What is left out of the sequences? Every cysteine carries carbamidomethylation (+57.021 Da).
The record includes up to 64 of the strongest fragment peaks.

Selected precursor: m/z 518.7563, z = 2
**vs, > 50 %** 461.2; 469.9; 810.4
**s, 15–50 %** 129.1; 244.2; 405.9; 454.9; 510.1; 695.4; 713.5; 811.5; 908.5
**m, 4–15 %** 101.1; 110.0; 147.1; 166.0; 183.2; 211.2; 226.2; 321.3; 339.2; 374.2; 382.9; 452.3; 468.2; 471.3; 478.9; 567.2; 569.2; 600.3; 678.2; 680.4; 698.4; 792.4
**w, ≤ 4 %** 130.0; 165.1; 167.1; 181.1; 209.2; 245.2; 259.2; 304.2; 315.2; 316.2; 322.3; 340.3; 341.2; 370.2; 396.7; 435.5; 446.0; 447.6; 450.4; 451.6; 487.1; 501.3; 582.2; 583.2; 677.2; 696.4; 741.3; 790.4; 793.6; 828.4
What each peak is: 129.1 y1-H2O; 147.1 y1; 226.2 y2-H2O; 244.2 y2; 468.2 b5; 569.2 y5; 678.2 b7-H2O
Proposed peptide: HSEGGDIPPK (90%)
Mods: none
Calculated mass: 1035.4985 Da
Precursor error: -0.5 ppm
Bond coverage: 3 of 9
Protein's organism: Homo sapiens
Neutral mass: 1035.498 Da

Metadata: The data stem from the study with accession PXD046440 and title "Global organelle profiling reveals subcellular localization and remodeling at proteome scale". Organisms in this study: Homo sapiens and Human coronavirus OC43. Sample details: strain: HEK293; material: cells. Enzymatic digestion was performed using trypsin. Mass spectrometer Orbitrap Fusion Lumos, fragmentation HCD. Fragment m/z values are accurate only to about 0.5.